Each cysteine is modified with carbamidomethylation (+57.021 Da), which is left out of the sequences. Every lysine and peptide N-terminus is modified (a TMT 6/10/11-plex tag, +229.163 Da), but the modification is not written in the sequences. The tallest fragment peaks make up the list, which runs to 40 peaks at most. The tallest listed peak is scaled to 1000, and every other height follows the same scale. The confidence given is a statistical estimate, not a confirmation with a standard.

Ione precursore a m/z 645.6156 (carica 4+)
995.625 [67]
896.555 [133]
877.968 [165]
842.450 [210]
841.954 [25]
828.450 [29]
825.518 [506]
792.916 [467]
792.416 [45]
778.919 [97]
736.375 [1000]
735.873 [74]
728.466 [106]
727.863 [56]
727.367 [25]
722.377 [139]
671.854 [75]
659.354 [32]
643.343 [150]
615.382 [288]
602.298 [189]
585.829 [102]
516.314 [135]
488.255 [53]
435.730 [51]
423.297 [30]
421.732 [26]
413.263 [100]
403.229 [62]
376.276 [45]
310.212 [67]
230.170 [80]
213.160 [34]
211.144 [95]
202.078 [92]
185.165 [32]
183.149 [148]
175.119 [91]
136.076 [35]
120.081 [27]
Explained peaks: 175.119: y1, 403.229: y3, 516.314: y4, 615.382: y5, 728.466: y6, 825.518: y7, 413.263: y7 2+, 896.555: y8, 995.625: y9, 488.255: b2, 602.298: b3, 585.829: b6 2+, 643.343: b7 2+, 671.854: b8 2+, 736.375: b9 2+, 792.916: b10 2+, 842.450: b11 2+, 877.968: b12 2+, 727.367: b9-H2O 2+, 727.863: b9-NH3 2+, 183.149: int(PI-CO), 185.165: int(IV-CO), 211.144: int(PI), 213.160: int(IV), 310.212: int(PIV), 423.297: int(PIVI), 659.354: int(KDGE), 230.170: tag ion
Leading candidate: EENPNKDGEIVAPIVIVER (almost certain)
Modifications: only the fixed ones; Formula: C108[13C]8H193N27[15N]2O36; Measured neutral mass: 2578.433 Da; Stretches of unproven order: E1-E2, P4-K6, V17-E18

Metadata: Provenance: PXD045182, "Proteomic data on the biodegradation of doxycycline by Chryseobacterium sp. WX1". The sample derives from Chryseobacterium sp. P567. Recorded for this sample: strain: WX1; material: cells; time: 24 h; medium: doxycycline degradation medium. Proteins were subjected to digestion with trypsin. Spectra were acquired by HCD fragmentation; the instrument was Orbitrap Exploris 480.